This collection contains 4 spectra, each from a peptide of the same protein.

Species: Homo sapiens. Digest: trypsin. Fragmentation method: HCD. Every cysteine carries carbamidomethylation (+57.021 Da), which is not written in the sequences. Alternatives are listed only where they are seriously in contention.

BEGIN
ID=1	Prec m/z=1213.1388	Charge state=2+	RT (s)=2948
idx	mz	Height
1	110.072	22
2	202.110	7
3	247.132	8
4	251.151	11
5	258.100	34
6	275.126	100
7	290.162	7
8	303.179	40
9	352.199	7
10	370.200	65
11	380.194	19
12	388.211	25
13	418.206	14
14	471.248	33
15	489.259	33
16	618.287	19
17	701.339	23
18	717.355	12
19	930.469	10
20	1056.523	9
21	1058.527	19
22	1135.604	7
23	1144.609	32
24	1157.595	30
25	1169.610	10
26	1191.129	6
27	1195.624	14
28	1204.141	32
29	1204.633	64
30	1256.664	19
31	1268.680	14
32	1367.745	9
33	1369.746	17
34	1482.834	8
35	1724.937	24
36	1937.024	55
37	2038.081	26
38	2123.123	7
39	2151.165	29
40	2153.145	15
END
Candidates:
  HHLTPDNQLLVVQNVVAEDAGR (very high)
What each peak is:
275.126: b2+
370.200: b3-H2O+
1204.633: prec-NH3++
1937.024: y18+
303.179: y3+
489.259: b4+
471.248: b4-H2O+
1144.609: y21++
1204.141: prec-H2O++
1157.595: y11+
2151.165: y20+
2038.081: y19+
388.211: b3+
1724.937: y16+
701.339: b6+
110.072: imm H
618.287: y6+
1256.664: y12+
1058.527: y10+
1369.746: y13+
1268.680: b11+
418.206: y4+
717.355: y7+
251.151: int(HL)
1169.610: b10+
930.469: y9+
1367.745: b12+
1056.523: b9+
247.132: a2+
1482.834: y14+
352.199: int(HLT)
1135.604: y21-H2O++

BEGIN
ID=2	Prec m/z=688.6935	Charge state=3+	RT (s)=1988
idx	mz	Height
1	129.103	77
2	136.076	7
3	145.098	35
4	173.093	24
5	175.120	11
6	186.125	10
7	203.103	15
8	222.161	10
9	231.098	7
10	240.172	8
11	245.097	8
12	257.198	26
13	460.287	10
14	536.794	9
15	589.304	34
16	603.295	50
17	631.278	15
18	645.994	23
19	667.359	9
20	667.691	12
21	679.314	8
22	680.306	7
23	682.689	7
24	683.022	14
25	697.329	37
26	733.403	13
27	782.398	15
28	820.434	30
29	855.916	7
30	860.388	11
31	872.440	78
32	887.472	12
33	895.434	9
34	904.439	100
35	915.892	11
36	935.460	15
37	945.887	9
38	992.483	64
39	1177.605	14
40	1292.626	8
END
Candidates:
  KKPM(ox)ASLDGKGDSSWTLAR (very high)
What each peak is:
904.439: y17++
872.440: y17-CH4SO++
129.103: b2++
992.483: y9+
603.295: y17+++
589.304: y11++
820.434: y7+
257.198: b2+
645.994: y18+++
935.460: y8+
782.398: y15++
631.278: int(PM(ox)ASLD)
1177.605: y11+
683.022: prec-NH3+++
733.403: y6+
667.691: prec-CH4SO+++ M+1
887.472: b8+
175.120: y1+
460.287: y4+
186.125: int(GK)
895.434: y17-H2O++
667.359: prec-CH4SO+++
536.794: b10++
240.172: b2-NH3+
245.097: int(PM(ox))
1292.626: y12+
855.916: y16++
682.689: prec-H2O+++

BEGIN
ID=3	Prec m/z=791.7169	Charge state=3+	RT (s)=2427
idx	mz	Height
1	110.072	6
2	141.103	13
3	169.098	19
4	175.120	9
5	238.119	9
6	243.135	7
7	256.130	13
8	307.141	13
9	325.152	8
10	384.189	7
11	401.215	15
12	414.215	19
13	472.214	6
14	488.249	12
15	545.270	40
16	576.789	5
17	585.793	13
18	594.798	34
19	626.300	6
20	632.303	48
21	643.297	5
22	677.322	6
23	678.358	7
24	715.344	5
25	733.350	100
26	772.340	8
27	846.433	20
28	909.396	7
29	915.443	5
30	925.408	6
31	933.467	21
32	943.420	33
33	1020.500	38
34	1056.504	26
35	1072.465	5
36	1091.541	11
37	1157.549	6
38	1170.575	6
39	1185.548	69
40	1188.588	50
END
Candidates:
  LYHPDSTELQ(deam)PASSLTSGSPER (very high)
What each peak is:
733.350: y7+
1185.548: b10+
1188.588: y12+
632.303: y6+
545.270: y5+
1020.500: y10+
594.798: y12++
943.420: b8+
1056.504: b9+
933.467: y9+
846.433: y8+
414.215: b3+
169.098: int(PA)
401.215: y3+
256.130: int(PAS)
141.103: int(PA-CO)
585.793: y12-H2O++
488.249: y4+
1091.541: y11+
175.120: y1+
238.119: int(PAS-H2O)
384.189: y3-NH3+
243.135: int(EL)
626.300: b5+
472.214: b8++
1157.549: a10+
110.072: imm H
1170.575: y12-H2O+
925.408: b8-H2O+
677.322: b12++
715.344: y7-H2O+
643.297: int(PDSTEL)

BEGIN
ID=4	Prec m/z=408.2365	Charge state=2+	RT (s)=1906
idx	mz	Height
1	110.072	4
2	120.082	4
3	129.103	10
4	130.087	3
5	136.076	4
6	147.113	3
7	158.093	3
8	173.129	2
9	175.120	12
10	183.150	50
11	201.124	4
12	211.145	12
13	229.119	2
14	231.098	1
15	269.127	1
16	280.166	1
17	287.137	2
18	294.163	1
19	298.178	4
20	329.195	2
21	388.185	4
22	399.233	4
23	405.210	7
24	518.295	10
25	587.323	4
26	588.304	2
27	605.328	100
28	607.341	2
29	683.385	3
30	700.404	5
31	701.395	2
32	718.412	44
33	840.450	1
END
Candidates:
  PLSLTER (very high)
What each peak is:
605.328: y5+
183.150: a2+
718.412: y6+
175.120: y1+
211.145: b2+
518.295: y4+
405.210: y3+
700.404: y6-H2O+
201.124: int(LS)
298.178: b3+
399.233: prec-H2O++
388.185: y3-NH3+
587.323: y5-H2O+
158.093: y1-NH3+
588.304: y5-NH3+
173.129: int(LS-CO)
287.137: y2-NH3+
231.098: int(TE)
280.166: b3-H2O+
294.163: y5-H2O++

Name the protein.
Leucine-rich repeats and immunoglobulin-like domains protein 1 (LRIG1, Q96JA1).

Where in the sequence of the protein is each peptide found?
PLSLTER (732-738), HHLTPDNQLLVVQNVVAEDAGR (739-760), KKPMASLDGKGDSSWTLAR (1009-1027), LYHPDSTELQPASSLTSGSPER (1028-1049).

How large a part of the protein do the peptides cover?
They cover 6% of the protein, 70 of its 1093 residues.